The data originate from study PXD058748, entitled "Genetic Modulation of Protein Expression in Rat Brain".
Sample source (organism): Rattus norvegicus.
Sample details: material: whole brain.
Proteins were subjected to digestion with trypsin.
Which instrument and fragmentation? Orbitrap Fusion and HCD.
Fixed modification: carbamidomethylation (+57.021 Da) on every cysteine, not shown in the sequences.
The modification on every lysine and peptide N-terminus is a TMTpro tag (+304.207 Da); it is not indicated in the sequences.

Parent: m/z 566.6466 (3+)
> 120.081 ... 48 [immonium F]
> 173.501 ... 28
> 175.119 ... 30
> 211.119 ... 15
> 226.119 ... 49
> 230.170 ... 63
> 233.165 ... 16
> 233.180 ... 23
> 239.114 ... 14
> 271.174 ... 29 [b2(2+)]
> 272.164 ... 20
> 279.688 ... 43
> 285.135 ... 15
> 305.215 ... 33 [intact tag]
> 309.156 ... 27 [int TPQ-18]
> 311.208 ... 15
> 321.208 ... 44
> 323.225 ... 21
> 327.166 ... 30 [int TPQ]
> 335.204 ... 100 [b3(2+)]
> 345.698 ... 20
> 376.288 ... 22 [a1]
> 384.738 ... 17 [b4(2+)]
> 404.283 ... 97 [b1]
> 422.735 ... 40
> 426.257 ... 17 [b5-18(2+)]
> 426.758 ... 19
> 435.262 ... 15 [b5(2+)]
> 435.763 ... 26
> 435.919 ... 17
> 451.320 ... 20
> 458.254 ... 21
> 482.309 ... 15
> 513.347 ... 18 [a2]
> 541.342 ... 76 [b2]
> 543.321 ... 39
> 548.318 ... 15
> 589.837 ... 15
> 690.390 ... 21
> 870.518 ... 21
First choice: VHQVTPQTHFIS, 90%
Modified residues: only the fixed ones
Formula: C71[13C]7H121N19[15N]2O21
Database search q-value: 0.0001